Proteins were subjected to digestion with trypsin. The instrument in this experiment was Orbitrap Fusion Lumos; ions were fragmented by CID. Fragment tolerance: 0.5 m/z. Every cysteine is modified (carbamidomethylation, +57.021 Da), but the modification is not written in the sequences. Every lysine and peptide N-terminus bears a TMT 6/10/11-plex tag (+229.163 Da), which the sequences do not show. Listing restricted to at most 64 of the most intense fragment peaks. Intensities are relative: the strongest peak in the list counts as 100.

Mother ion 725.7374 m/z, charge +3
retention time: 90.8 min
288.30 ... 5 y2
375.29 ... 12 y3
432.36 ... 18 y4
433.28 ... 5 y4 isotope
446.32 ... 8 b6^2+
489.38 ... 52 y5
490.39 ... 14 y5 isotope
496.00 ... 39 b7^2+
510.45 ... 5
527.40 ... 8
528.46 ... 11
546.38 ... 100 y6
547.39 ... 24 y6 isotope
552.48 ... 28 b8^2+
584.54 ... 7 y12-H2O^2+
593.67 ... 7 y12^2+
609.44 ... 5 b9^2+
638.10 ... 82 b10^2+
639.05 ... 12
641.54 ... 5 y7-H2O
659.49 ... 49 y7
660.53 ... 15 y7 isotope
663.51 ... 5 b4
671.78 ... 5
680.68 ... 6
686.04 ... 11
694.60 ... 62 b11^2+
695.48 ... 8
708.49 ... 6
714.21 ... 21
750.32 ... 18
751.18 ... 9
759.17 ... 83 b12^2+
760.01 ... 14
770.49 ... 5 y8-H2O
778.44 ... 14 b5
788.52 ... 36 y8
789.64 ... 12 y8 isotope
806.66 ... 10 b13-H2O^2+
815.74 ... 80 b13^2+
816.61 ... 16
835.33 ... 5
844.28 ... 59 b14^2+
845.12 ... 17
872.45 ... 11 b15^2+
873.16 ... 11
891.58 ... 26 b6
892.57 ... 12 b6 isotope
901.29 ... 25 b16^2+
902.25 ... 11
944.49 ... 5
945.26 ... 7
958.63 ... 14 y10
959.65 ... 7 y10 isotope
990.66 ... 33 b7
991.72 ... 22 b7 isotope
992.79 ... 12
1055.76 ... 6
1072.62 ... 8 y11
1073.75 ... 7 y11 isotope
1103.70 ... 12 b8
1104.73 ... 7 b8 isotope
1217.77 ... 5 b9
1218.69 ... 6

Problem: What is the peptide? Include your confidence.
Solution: {"AQAYDIVLNGLEIGGGSLR": "99%"}

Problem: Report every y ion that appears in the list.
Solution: y2, y3, y4, y5, y6, y7, y8, y10, y11 and y12.

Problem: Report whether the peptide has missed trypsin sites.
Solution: None.

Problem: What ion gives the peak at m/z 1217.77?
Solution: m/z 1217.77 = b9; the first 9 residues (AQAYDIVLN), charge 1+.

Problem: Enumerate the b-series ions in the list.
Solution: b4, b5, b6, b7, b8, b9, b10, b11, b12, b13, b14, b15 and b16.